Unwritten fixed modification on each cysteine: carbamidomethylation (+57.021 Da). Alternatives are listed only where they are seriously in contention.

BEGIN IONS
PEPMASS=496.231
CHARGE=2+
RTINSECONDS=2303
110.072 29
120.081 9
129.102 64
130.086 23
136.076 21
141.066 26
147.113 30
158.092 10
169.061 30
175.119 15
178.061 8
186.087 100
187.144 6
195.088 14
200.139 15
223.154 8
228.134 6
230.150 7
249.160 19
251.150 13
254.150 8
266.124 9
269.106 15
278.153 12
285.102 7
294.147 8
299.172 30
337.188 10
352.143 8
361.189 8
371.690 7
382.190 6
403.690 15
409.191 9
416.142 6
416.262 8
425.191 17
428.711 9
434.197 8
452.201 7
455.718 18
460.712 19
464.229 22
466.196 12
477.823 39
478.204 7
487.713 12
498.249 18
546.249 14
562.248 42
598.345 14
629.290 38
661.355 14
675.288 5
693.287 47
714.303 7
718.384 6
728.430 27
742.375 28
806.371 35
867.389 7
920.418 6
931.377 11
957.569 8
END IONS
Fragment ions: [(147.113, "y1 +K"), (278.153, "y2 +M"), (425.191, "y3 +M[+15.9949]"), (562.248, "y4 +H"), (693.287, "y5 +M"), (806.371, "y6 +L"), (403.690, "y6²⁺"), (920.418, "y7 +N"), (460.712, "y7²⁺"), (186.087, "b2 +AN"), (299.172, "b3 +L"), (714.303, "b6 +MHM[+15.9949]"), (129.102, "y1-H2O"), (130.086, "y1-NH3"), (361.189, "y3-CH4SO"), (498.249, "y4-CH4SO"), (629.290, "y5-CH4SO"), (742.375, "y6-CH4SO"), (371.690, "y6-CH4SO²⁺"), (428.711, "y7-CH4SO²⁺"), (452.201, "y7-NH3²⁺"), (169.061, "b2-NH3"), (158.092, "a2"), (464.229, "precursor-CH4SO²⁺"), (487.713, "precursor-NH3²⁺"), (200.139, "NL-CO internal"), (228.134, "NL internal"), (269.106, "MH internal"), (285.102, "HM[+15.9949] internal"), (382.190, "LMH internal"), (416.142, "MHM[+15.9949] internal"), (110.072, "H immonium")]
Matches:
1. ANLMHM[+15.9949]MK - likely
2. ANLMHMM[+15.9949]K - unlikely
3. ANLM[+15.9949]HMMK - unlikely
Source protein: RUN and FYVE domain-containing protein 1 (RUFY1, Q96T51)
Location: 114-121

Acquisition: The sample was prepared from Homo sapiens. The enzyme used for digestion was trypsin. Fragmented by HCD.